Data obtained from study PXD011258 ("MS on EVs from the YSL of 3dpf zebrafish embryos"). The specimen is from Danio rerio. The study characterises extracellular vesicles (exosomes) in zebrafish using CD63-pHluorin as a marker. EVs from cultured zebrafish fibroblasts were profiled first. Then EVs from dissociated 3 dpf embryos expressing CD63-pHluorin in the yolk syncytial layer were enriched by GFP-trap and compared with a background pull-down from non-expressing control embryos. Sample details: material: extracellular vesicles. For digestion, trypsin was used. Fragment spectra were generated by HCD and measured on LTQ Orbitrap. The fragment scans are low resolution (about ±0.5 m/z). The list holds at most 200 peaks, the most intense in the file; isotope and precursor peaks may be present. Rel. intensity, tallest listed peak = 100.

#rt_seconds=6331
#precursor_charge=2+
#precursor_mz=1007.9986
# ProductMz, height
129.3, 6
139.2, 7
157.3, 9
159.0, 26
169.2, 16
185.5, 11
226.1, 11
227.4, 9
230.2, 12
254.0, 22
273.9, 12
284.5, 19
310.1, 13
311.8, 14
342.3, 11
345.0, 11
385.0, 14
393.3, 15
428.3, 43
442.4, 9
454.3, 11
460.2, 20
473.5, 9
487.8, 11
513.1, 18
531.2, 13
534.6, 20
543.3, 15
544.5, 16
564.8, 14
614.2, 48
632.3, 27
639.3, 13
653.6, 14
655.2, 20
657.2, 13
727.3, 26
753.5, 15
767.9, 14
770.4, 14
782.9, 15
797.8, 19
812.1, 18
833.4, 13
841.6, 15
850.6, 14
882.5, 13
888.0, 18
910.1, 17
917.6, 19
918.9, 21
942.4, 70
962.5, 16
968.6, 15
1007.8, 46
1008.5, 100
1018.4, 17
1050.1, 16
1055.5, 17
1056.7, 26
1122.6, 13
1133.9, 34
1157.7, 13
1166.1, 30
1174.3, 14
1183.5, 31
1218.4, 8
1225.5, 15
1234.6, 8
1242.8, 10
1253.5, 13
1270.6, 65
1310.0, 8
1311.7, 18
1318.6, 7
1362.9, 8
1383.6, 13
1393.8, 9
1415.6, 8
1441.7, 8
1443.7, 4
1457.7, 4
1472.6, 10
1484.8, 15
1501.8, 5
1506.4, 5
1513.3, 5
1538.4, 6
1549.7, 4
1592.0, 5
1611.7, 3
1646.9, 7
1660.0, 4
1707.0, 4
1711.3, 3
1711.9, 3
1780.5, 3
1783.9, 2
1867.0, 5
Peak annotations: b2 at 273.9, b3 at 345.0, y4 at 428.3, b4 at 460.2, b5-H2O at 513.1, b5 at 531.2, y5 at 543.3, b6-H2O at 614.2, b6 at 632.3, y6-NH3 at 639.3, b7-H2O at 727.3, y7 at 770.4, y8 at 841.6, y9 at 942.4, y10 or b10-H2O at 1055.5, y11 at 1183.5, y12-NH3 at 1253.5, y12 at 1270.6, y13 at 1383.6, b14 at 1472.6, y14 at 1484.8, b17 at 1783.9
Proposed peptide: [+42.0106]-AC[+57.0215]ADATLSQITANIDPVGR, highly likely, 90%
Modified residues: acetylation on the N-terminus and carbamidomethylation on C2; Monoisotopic mass: 2013.9790 Da; Mass error: +1.8 ppm; Share of listed intensity explained: 32%; Backbone bonds with an ion: 13 of 18; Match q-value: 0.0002; Neutral mass: 2013.983 Da; Order not fixed by the main ion series: A1-C2, Q9-I10, N13-I14, P16-V17, G18-R19